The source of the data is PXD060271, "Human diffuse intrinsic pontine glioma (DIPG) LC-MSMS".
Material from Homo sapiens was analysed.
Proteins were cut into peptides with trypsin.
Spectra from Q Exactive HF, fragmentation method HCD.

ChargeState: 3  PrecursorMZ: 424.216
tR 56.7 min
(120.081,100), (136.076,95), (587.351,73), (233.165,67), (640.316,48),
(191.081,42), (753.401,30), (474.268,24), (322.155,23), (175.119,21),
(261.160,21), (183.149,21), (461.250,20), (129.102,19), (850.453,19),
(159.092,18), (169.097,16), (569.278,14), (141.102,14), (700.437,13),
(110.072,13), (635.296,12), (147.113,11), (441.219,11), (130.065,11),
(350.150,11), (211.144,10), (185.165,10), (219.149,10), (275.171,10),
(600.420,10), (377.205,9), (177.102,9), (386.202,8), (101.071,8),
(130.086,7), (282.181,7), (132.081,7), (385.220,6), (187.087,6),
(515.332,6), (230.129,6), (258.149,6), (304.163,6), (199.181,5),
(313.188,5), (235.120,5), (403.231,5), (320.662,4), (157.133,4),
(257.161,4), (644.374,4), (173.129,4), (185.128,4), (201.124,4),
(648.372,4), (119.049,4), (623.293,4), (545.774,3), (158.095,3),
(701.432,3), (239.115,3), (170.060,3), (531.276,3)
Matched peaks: 101.071 = imm. Q | 110.072 = imm. H | 136.076 = imm. Y | 159.092 = imm. W | 175.119 = y1 | 282.181 = int(APL) | 304.163 = y2 | 313.188 = int(LAQ) | 320.662 = y5²⁺ | 322.155 = a2 | 350.150 = b2 | 377.205 = y6²⁺ | 441.219 = y3 | 461.250 = y8²⁺ | 545.774 = y9-NH3²⁺ | 569.278 = y4 | 623.293 = y5-NH3 | 640.316 = y5 | 753.401 = y6 | 850.453 = y7
Proposed peptides:
1. YWAPLAQHER [very strong]
PTMs: none; Molecular formula: C59H83N17O15; Backbone bonds with an ion: 8 of 9; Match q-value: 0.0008; Taxon: Homo sapiens; Precursor neutral mass: 1269.626 Da; Cleavage: one end was not made by the enzyme; Order not fixed by the main ion series: Y1-W2